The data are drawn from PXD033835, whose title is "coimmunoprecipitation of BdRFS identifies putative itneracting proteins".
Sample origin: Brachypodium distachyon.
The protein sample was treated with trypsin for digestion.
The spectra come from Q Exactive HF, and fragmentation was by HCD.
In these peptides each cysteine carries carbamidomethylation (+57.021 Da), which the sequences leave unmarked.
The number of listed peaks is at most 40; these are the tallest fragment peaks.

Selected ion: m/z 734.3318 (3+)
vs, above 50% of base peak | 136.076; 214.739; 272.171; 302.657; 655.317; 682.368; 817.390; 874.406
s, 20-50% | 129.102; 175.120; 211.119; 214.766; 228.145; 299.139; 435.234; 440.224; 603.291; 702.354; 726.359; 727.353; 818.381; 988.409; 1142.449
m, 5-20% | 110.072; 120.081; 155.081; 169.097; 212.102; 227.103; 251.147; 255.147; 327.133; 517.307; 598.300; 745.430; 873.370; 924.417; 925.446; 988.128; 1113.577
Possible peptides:
1. ARPDYVDGPGGQDM[Oxidation]AGYYPR - 99%
Modified residues: oxidation on M14; Molecular formula: C95H137N27O32S; Monoisotopic mass: 2199.9644 Da; Bonds covered: 13 of 19; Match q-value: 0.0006; Protein match: RRM domain-containing protein (LOC100836479, A0A0Q3FM32); Residues: 84-103
Marked peaks: 136.08 [imm. Y], 155.08 [int(GP)], 175.12 [y1], 211.12 [b2-17], 212.10 [b4-17^2], 228.15 [b2], 255.15 [y2-17], 272.17 [y2], 299.14 [int(YY-28)], 327.13 [int(YY)], 435.23 [y3], 440.22 [b4], 598.30 [y4], 603.29 [b5], 655.32 [y5], 702.35 [b6], 726.36 [y6], 817.39 [b7], 874.41 [b8], 924.42 [y8-64], 988.41 [y8]